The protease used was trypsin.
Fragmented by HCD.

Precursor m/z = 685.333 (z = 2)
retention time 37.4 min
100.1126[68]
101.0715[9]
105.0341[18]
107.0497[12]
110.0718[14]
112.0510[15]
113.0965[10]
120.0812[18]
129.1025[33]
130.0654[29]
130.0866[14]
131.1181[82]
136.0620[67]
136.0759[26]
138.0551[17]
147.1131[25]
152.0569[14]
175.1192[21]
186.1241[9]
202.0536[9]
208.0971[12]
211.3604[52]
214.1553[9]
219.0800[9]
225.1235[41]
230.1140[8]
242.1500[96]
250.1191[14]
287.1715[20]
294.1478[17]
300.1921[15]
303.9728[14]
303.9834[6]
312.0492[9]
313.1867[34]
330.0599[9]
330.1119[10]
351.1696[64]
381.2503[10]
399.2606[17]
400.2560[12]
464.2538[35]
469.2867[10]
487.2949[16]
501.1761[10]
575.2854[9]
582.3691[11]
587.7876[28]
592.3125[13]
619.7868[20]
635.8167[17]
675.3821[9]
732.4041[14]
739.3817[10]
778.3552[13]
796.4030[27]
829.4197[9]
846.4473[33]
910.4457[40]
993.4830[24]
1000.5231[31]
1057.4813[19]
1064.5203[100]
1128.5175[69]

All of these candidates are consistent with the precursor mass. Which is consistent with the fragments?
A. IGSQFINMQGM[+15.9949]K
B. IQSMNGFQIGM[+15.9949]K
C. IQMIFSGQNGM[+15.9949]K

Answer B: IQSMNGFQIGM[+15.9949]K.

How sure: near certain
Annotated peaks: 1064.5203: y10-64, 242.1500: b2, 1128.5175: y10, 351.1696: y3, 225.1235: b2-17, 910.4457: y8, 464.2538: y4, 129.1025: y1-18, 846.4473: y8-64, 796.4030: y7, 147.1131: y1, 619.7868: y11-18^2, 287.1715: y3-64, 120.0812: imm(F), 294.1478: y2, 732.4041: y7-64, 130.0866: y1-17, 778.3552: b7, 592.3125: y5, 400.2560: y4-64, 739.3817: y6, 214.1553: a2, 101.0715: imm(Q), 675.3821: y6-64, 575.2854: y5-17